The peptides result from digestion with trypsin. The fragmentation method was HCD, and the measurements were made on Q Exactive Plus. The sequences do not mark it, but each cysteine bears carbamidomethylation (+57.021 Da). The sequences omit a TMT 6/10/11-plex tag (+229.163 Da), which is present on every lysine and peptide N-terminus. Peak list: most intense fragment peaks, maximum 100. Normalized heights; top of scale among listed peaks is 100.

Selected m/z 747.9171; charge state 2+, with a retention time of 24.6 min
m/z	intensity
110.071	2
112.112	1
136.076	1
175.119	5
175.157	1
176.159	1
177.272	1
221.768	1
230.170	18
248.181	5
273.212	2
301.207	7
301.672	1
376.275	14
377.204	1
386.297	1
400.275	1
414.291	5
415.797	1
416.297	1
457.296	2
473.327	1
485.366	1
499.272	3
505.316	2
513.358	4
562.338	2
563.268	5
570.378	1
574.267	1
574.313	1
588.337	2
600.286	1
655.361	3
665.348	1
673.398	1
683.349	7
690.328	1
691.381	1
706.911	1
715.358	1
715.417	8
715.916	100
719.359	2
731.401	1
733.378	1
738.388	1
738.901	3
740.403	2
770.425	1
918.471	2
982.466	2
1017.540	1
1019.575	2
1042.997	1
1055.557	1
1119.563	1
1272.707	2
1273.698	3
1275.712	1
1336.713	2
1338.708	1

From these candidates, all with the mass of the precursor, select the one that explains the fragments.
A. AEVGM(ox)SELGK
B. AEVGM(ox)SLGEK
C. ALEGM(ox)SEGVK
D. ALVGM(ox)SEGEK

D
Ion types: b and y; matched: 4 for A, 6 for B, 4 for C and 10 for D.

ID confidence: 99%
Assigned peaks: 715.92 precursor-CH4SO++, 230.17 intact tag, 376.28 y1, 301.21 b1, 414.29 b2, 513.36 b3, 982.47 y7, 918.47 y7-CH4SO, 505.32 y2, 562.34 y3, 273.21 a1, 1055.56 b9-CH4SO, 485.37 a3, 386.30 a2, 691.38 y4, 1119.56 b9, 570.38 b4, 1017.54 y8-CH4SO